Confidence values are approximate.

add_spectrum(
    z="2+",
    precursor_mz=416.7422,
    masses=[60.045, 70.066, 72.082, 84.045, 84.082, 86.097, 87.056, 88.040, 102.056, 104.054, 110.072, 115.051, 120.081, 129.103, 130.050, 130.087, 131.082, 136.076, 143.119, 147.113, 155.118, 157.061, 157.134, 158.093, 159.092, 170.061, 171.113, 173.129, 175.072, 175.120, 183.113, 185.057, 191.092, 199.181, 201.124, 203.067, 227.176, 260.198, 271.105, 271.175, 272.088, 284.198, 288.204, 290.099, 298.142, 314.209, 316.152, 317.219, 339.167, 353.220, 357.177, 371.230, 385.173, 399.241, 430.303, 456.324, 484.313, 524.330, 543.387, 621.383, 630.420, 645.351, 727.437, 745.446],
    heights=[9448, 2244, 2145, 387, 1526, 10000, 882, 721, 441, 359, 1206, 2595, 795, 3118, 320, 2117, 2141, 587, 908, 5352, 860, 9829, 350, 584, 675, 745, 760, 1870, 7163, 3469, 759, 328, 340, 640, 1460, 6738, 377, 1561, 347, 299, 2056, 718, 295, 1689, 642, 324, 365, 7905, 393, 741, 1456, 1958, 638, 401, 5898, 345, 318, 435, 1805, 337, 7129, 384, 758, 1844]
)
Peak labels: y1 +K at 147.113; y2 +L at 260.198; y3 +G at 317.219; y4 +I at 430.303; y5 +L at 543.387; y6 +S at 630.420; y7 +D at 745.446; b2 +SD at 203.067; b3 +S at 290.099; y1-H2O at 129.103; y1-NH3 at 130.087; y7-H2O at 727.437; b2-H2O at 185.057; b3-H2O at 272.088; b4-H2O at 385.173; a1 at 60.045; a2 at 175.072; int. IG-CO at 143.119; int. IG at 171.113; int. SL-CO at 173.129; int. SL-H2O at 183.113; int. LI-CO at 199.181; int. SL at 201.124; int. LI at 227.176; int. LIG at 284.198; int. DSL-H2O at 298.142; int. SLI at 314.209; int. DSL at 316.152; int. SLIG at 371.230; K-NH3 immonium at 84.082; L/I immonium at 86.097; D immonium at 88.040
Matches:
1. SDSLIGLK	almost certain, 99%
PTMs: none | Chemical formula: C36H65N9O13 | Calculated monoisotopic mass: 831.4702 Da | Error: -0.4 ppm | Bonds covered: 7 of 7 | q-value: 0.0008 | Protein: DNA-directed RNA polymerase subunit beta' (rpoC, A0ABY3Z3N9) | Location: 1225-1232 | Protein's organism: Streptomyces rimosus | Precursor neutral mass: 831.470 Da

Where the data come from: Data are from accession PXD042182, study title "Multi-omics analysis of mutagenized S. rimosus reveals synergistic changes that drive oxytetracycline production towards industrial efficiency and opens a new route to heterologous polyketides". Source organism: Streptomyces rimosus subsp. rimosus. Conditions of this sample: material: cells. Proteolytic enzyme: trypsin. The instrument used was Q Exactive HF. These are deconvoluted peaks, so an ion of higher charge, the precursor included, can appear at its 1+ m/z.